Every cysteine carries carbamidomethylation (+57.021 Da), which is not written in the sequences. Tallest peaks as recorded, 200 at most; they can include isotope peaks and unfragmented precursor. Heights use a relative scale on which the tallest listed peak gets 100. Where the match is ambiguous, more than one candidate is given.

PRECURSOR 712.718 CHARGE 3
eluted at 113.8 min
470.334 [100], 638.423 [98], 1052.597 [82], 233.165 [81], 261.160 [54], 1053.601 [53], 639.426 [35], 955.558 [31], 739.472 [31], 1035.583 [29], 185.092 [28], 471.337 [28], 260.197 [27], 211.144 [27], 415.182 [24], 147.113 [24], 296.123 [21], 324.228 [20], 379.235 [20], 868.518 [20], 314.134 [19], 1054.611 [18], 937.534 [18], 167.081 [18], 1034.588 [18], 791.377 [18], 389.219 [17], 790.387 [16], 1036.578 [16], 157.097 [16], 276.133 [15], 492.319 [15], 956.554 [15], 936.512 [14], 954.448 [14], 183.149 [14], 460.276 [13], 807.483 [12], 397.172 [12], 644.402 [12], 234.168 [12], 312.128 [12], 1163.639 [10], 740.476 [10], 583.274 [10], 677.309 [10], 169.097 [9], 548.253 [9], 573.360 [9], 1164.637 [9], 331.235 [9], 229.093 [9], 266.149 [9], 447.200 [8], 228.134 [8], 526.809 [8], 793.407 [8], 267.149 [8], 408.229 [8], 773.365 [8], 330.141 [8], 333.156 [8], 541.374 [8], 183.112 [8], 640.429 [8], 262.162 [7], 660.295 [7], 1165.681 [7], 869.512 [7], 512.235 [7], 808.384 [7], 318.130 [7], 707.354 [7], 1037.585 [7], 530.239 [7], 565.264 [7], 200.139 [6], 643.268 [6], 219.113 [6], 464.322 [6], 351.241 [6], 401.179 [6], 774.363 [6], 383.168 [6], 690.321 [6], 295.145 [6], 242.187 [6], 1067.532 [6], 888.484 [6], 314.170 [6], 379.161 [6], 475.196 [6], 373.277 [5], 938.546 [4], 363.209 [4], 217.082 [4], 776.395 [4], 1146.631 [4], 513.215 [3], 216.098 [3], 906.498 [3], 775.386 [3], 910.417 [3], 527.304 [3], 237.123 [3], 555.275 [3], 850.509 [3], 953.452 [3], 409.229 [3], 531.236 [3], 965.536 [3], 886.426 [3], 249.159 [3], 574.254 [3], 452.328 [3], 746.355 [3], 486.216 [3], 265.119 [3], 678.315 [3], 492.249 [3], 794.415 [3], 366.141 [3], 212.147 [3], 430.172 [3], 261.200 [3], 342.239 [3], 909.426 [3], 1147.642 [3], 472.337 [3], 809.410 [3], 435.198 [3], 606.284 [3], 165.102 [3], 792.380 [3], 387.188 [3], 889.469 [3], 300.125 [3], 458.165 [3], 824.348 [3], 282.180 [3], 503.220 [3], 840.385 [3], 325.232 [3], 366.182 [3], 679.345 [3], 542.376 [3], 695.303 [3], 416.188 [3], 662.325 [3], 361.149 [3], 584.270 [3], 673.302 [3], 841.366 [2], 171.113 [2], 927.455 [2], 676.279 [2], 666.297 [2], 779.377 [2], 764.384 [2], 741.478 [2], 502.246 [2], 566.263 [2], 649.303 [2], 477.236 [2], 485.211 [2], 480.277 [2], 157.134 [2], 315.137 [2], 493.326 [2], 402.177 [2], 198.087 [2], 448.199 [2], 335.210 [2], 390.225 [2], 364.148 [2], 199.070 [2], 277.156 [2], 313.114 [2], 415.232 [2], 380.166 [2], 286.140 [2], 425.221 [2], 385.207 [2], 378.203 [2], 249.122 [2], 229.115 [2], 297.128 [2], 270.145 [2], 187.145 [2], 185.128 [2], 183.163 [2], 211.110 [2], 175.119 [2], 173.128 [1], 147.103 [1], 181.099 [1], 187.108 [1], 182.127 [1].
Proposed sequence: IFFANNTYLPSETPAPLLK
Match confidence: 99%
PTMs: none
Chemical formula: C102H154N22O28
Monoisotopic mass: 2135.1303 Da
Explained intensity: 75%
Bonds covered: 14 of 18
Precursor neutral mass: 2135.132 Da
Marked peaks: 147.113 -> y1 | 260.197 -> y2 | 373.277 -> y3 | 187.145 -> y3(2+) | 470.334 -> y4 | 541.374 -> y5 | 638.423 -> y6 | 739.472 -> y7 | 868.518 -> y8 | 955.558 -> y9 | 1052.597 -> y10 | 526.809 -> y10(2+) | 1165.681 -> y11 | 261.160 -> b2 | 408.229 -> b3 | 707.354 -> b6 | 242.187 -> y2-18 | 850.509 -> y8-18 | 937.534 -> y9-18 | 1034.588 -> y10-18 | 1035.583 -> y10-17 | 690.321 -> b6-17 | 790.387 -> b7-18 | 791.377 -> b7-17 | 953.452 -> b8-18 | 954.448 -> b8-17 | 1067.532 -> b9-17 | 233.165 -> a2 | 157.097 -> PS-28 internal | 167.081 -> PS-18 internal | 169.097 -> PA internal | 183.149 -> LP-28 internal | 185.092 -> PS internal | 198.087 -> NT-18 internal | 199.070 -> SE-18 internal | 211.144 -> LP internal | 216.098 -> NT internal | 217.082 -> SE internal | 219.113 -> FA internal | 229.093 -> NN internal | 237.123 -> TY-28 internal | 249.159 -> YL-28 internal | 265.119 -> TY internal | 266.149 -> PAP internal | 267.149 -> FF-28 internal | 270.145 -> TPA internal | 277.156 -> YL internal | 282.180 -> APL internal | 295.145 -> FF internal | 296.123 -> PSE-18 internal | 312.128 -> NNT-18 internal | 314.134 -> PSE internal | 318.130 -> SET internal | 324.228 -> PLL internal | 330.141 -> NNT internal | 333.156 -> FAN internal | 361.149 -> NTY-18 internal | 366.182 -> FFA internal | 378.203 -> TYL internal | 379.161 -> NTY internal | 379.235 -> PAPL internal | 401.179 -> ANNT internal | 415.182 -> PSET internal | 447.200 -> FANN internal | 492.249 -> NTYL internal | 492.319 -> PAPLL internal | 512.235 -> PSETP internal | 583.274 -> PSETPA internal | 212.147 -> LP internal 13C | 234.168 -> a2 13C | 261.200 -> y2 13C | 262.162 -> b2 13C | 297.128 -> PSE-18 internal 13C | 315.137 -> PSE internal 13C | 325.232 -> PLL internal 13C | 380.166 -> NTY internal 13C | 409.229 -> b3 13C | 416.188 -> PSET internal 13C | 448.199 -> FANN internal 13C | 471.337 -> y4 13C | 472.337 -> y4 13C2 | 493.326 -> PAPLL internal 13C | 542.376 -> y5 13C | 639.426 -> y6 13C | 640.429 -> y6 13C2 | 740.476 -> y7 13C | 741.478 -> y7 13C2 | 792.380 -> b7-17 13C | 938.546 -> y9-18 13C | 956.554 -> y9 13C | 1036.578 -> y10-17 13C | 1037.585 -> y10-17 13C2 | 1053.601 -> y10 13C | 1054.611 -> y10 13C2

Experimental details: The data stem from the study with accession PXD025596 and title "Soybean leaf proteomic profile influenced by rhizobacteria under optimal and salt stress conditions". Sample from Glycine max. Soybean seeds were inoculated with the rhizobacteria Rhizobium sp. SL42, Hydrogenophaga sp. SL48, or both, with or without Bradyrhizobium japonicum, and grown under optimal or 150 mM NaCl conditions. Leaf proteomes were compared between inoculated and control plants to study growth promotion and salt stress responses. The protease used was trypsin. The mass spectrometer was Q Exactive HF.